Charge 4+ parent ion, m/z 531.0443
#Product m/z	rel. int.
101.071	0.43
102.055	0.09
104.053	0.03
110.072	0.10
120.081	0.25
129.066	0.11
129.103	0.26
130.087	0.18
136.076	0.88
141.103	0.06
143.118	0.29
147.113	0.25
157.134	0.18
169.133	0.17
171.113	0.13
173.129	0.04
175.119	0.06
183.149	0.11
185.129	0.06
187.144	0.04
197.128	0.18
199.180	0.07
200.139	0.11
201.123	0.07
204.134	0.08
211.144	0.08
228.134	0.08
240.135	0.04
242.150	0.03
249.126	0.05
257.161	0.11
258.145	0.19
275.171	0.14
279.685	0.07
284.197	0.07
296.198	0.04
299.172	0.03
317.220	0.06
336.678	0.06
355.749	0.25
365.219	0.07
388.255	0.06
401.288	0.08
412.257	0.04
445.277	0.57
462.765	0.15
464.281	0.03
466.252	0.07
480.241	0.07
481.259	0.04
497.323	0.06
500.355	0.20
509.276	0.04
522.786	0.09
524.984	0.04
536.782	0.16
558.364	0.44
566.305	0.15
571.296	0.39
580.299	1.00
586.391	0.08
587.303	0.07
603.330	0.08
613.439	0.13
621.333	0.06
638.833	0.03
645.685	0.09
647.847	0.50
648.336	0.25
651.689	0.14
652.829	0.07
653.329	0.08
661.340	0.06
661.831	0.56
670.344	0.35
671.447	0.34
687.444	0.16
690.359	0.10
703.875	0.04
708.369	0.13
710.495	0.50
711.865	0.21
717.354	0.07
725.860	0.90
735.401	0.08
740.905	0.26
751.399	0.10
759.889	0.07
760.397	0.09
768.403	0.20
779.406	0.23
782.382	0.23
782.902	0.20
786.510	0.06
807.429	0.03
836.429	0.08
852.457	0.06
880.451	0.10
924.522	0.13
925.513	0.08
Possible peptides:
1. EARMRVESLSYQLLGLQK, probability 0.99
Modifications: none; Theoretical neutral mass: 2120.1412 Da; Error: +3.2 ppm; Intensity explained: 49%; Bonds covered: 10 of 17; Taxon: Mus musculus; Precursor neutral mass: 2120.148 Da
Explained peaks: {"147.113": "y1", "275.171": "y2", "388.255": "y3", "445.277": "y4", "558.364": "y5", "279.685": "y5^2+", "671.447": "y6", "480.241": "b8^2+", "536.782": "b9^2+", "580.299": "b10^2+", "661.831": "b11^2+", "725.860": "b12^2+", "129.103": "y1-H2O", "130.087": "y1-NH3", "257.161": "y2-H2O", "258.145": "y2-NH3", "571.296": "b10-H2O^2+", "652.829": "b11-H2O^2+", "717.354": "b12-NH3^2+", "102.055": "a1", "143.118": "int(LG-CO)", "171.113": "int(LG)", "173.129": "int(SL-CO)", "201.123": "int(SL)", "242.150": "int(QL)", "284.197": "int(LLG)", "299.172": "int(GLQ)", "412.257": "int(QLLG)", "101.071": "immonium Q", "104.053": "immonium M", "136.076": "immonium Y", "653.329": "b11-H2O^2+ isotope"}
Likely also present: EFVTAVVLGK (2+), giving y2 204.134, y3 317.220, y6 586.391, y7 687.444, y8 786.510

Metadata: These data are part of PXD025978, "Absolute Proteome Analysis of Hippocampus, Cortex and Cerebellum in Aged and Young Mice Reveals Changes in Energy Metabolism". The sample is from Mus musculus. Conditions of this sample: strain: C57BL/10J; extract: SDS lysate, MED FASP LysC and trypsin digest. Proteins were proteolysed with trypsin. Instrument used: Q Exactive HF. Fragmentation used: HCD.